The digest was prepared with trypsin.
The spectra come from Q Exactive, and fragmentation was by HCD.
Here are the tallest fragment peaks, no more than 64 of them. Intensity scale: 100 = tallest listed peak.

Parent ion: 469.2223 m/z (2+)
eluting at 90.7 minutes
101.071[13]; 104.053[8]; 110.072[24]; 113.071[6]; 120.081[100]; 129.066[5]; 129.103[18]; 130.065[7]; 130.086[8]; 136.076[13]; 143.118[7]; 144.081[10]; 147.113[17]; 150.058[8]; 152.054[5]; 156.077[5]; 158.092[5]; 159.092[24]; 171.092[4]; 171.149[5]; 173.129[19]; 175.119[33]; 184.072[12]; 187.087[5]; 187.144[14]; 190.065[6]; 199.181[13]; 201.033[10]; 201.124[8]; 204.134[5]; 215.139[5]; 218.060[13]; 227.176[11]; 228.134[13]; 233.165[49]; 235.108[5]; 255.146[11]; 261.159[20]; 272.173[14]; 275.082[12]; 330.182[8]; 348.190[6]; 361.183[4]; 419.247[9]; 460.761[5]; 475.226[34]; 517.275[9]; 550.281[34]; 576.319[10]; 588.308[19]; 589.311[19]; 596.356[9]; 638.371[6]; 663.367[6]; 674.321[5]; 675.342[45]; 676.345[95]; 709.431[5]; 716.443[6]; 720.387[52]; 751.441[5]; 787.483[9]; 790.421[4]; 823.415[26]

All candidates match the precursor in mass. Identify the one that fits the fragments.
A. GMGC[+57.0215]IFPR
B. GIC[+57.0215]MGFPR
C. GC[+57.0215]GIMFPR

Best fit: C
The b and y ion matches total 3 for A, 3 for B and 7 for C.

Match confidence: 99%
Marked peaks: imm M 104.053, imm F 120.081, y(1)-NH3 158.092, y(1) 175.119, a(2) 190.065, b(2) 218.060, y(2)-NH3 255.146, y(2) 272.173, b(3) 275.082, y(4) 550.281, y(5) 663.367, y(6) 720.387